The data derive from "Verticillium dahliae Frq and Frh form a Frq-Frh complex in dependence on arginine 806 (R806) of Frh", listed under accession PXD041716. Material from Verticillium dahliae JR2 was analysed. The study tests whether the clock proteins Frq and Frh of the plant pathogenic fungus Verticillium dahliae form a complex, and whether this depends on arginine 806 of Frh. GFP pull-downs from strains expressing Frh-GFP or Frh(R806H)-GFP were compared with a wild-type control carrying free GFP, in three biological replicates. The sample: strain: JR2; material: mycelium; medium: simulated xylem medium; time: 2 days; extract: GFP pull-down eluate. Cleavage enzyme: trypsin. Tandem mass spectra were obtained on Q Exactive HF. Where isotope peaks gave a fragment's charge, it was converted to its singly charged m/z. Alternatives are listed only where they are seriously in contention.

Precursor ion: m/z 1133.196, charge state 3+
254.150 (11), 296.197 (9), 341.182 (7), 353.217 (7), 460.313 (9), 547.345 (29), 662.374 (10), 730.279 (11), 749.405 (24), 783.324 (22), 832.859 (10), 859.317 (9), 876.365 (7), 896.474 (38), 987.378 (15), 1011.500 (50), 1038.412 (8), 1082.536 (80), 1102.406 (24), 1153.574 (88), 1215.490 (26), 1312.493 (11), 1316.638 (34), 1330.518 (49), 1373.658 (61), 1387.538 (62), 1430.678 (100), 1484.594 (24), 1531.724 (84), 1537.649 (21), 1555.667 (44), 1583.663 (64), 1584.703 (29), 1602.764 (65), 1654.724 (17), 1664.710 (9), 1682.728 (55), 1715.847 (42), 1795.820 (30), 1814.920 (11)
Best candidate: YEHNGEEQDLDGPVVLATGGYAADFSDSSLLK
ID confidence: firm, 99%
Modifications: none
Monoisotopic mass: 3396.5634 Da
Explained intensity: 93%
Bonds covered: 23 of 31
Identified fragments: 1430.678 -> y14+, 1153.574 -> y11+, 1531.724 -> y15+, 1082.536 -> y10+, 1602.764 -> y16+, 1583.663 -> b14+, 1387.538 -> b12+, 1373.658 -> y13+, 1682.728 -> b15+, 1011.500 -> y9+, 1330.518 -> b11+, 1555.667 -> a14+, 1715.847 -> y17+, 896.474 -> y8+, 1316.638 -> y12+, 1795.820 -> b16+, 547.345 -> y5+, 1215.490 -> b10+, 749.405 -> y7+, 1484.594 -> b13+, 1102.406 -> b9+, 783.324 -> b14-H2O++, 1654.724 -> a15+, 987.378 -> b8+, 730.279 -> b6+, 254.150 -> int(GPV), 1814.920 -> y18+, 832.859 -> b15-H2O++, 662.374 -> y6+, 859.317 -> b7+, 1664.710 -> b15-H2O+, 460.313 -> y4+, 296.197 -> int(PVV), 353.217 -> int(GPVV)